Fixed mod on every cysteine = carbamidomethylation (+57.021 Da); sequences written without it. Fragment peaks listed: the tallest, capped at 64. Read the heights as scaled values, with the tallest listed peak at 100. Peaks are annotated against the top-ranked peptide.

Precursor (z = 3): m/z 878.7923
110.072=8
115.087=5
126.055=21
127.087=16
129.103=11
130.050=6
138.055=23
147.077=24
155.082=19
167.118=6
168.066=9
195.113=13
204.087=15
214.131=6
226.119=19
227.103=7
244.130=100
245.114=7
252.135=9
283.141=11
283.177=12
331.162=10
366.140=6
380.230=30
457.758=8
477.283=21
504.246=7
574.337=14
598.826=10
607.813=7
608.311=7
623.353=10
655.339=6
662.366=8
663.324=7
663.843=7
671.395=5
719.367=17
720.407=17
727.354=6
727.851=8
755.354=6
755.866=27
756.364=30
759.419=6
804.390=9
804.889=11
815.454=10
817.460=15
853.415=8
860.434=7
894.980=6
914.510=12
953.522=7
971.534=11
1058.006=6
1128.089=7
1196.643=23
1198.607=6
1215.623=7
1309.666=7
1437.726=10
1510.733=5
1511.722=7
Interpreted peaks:
* 623.35 = y6
* 720.41 = y7 +P
* 817.46 = y8 +P
* 914.51 = y9 +P
* 457.76 = y9++
* 971.53 = y10 +G
* 195.11 = b2 +PP
* 252.14 = b3 +G
* 1309.67 = b14
* 655.34 = b14++
* 1437.73 = b15 +Q
* 719.37 = b15++
* 129.10 = y1-H2O
* 167.12 = a2
Candidate: PPGQPKNGGQPPPGQPKGPPPPPGQPK via the M+1 peak 0.90
PTMs: none; Calculated mass: 2632.3874 Da; Cleavages seen: 9 of 26; Observed mass: 2633.355 Da (M+1 peak)

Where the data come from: Taxon: Homo sapiens. The sample: material: stimulated saliva; extract: LysC and trypsin digest; method: nano-LC C18 reversed phase, Q Exactive HF, top12 DDA HCD. The fragments were produced by HCD.